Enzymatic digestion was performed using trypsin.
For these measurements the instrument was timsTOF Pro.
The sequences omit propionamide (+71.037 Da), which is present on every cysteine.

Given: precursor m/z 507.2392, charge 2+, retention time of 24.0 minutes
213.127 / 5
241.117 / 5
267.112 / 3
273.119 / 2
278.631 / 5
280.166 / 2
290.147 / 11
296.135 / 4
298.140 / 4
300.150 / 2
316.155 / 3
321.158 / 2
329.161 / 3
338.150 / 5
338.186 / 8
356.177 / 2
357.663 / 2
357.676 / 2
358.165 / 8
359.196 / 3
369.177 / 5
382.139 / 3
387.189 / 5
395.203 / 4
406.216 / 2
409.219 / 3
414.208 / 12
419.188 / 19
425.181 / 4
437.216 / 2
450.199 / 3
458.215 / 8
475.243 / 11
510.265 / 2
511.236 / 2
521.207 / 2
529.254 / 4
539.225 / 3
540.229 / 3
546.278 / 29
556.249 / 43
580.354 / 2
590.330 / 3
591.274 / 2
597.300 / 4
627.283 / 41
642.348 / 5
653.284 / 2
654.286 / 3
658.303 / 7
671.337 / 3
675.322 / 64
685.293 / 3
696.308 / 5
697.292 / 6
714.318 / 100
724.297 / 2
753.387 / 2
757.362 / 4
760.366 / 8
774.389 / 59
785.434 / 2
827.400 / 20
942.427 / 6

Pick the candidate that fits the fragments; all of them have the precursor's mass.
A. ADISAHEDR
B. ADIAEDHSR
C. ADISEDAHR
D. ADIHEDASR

ADISAHEDR, choice A. The number of matched b and y ions is 13 for A, 6 for B, 8 for C and 7 for D.

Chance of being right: 99%
Fragment ions:
mz,ion
290.147,y2
419.188,y3
556.249,y4
278.631,y4 2+
627.283,y5
714.318,y6
357.663,y6 2+
827.400,y7
414.208,y7 2+
942.427,y8
300.150,b3
387.189,b4
298.140,b6 2+
273.119,y2-NH3
539.225,y4-NH3
696.308,y6-H2O
697.292,y6-NH3
369.177,b4-H2O
359.196,a4
296.135,internal SAH
382.139,internal HED
409.219,internal ISAH
425.181,internal SAHE